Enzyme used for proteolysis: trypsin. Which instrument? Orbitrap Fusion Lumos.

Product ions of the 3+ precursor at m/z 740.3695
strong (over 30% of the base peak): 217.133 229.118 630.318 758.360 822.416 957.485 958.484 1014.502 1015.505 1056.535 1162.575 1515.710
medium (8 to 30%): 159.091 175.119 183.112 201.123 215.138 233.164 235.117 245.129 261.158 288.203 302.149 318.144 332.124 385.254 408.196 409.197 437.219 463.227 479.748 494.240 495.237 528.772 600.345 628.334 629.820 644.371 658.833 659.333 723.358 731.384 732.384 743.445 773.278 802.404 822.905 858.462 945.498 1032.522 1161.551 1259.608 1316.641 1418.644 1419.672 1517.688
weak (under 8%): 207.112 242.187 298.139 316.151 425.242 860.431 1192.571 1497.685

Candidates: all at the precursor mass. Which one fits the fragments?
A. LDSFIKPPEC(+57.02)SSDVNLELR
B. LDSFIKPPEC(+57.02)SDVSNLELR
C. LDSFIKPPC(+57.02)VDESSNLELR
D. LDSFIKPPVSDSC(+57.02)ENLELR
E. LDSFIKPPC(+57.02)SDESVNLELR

Answer: A
Matched fragment ions of the b and y series: 15 for A, 13 for B, 10 for C, 10 for D and 11 for E.

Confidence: very high, 99%
Marked peaks: 175.12 (y1); 288.20 (y2); 644.37 (y5); 743.45 (y6); 858.46 (y7); 945.50 (y8); 1032.52 (y9); 1192.57 (y10); 1418.64 (y12); 1515.71 (y13); 758.36 (y13^2); 822.42 (y14^2); 229.12 (b2); 316.15 (b3); 463.23 (b4); 1015.51 (y9-NH3); 1497.69 (y13-H2O); 298.14 (b3-H2O); 201.12 (a2)
Probable co-eluting peptide: YGPFGPEMTNPLR [z=2] - 318.14 (b3); 385.25 (y3); 600.35 (y5); 731.38 (y6); 860.43 (y7); 957.49 (y8); 1014.50 (y9)